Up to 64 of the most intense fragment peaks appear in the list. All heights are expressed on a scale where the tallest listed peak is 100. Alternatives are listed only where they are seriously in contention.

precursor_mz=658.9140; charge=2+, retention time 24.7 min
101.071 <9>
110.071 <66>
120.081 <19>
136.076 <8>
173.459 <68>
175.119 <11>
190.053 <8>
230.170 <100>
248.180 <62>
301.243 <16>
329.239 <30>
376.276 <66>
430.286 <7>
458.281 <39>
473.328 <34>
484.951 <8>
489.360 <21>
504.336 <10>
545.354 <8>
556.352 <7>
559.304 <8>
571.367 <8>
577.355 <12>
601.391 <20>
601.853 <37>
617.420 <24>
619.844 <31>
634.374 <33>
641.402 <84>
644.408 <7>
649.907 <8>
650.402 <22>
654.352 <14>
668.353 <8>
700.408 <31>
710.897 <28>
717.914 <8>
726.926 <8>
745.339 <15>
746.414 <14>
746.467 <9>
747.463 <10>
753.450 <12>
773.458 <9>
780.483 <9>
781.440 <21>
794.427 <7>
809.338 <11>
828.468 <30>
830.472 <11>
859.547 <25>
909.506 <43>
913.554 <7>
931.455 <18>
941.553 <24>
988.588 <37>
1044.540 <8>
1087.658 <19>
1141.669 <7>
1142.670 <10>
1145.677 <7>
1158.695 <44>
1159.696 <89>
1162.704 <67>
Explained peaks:
y1 +K(+229.16) 376.276
y2 +L 489.360
y3 +Q 617.420
y4 +E 746.467
y5 +L 859.547
y6 +E 988.588
b1 +(+229.16)-V 329.239
b2 +E 458.281
b3 +L 571.367
b4 +E 700.408
b5 +Q 828.468
b6 +L 941.553
a1 301.243
a2 430.286
a6 913.554
precursor-H2O(2+) 649.907
precursor-NH3(2+) 650.402
imm Q 101.071
intact tag 230.170
Peptide call: (+229.16)-VELEQLK(+229.16)
Estimated confidence: secure, 99%
Mods: a TMT 6/10/11-plex tag on the N-terminus and a TMT 6/10/11-plex tag on K7
Chemical formula: C54[13C]8H107N11[15N]2O17
Monoisotopic mass: 1315.8117 Da
Matched intensity: 33%
Bond coverage: 6 of 6
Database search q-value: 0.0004
From protein: Protein FAM114A2 (FAM114A2, Q9NRY5)
Position in protein: 281-287
Protein's organism: Homo sapiens
Observed mass: 1315.813 Da
Residues whose order the peaks leave open: none

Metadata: The sample was obtained from Homo sapiens. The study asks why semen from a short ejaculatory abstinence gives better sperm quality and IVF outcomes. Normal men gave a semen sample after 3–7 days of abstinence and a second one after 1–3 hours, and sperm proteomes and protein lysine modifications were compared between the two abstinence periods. Sample conditions: material: sperm from semen; clinical group: normal. The digesting enzyme was trypsin. Setup: Orbitrap Fusion, HCD.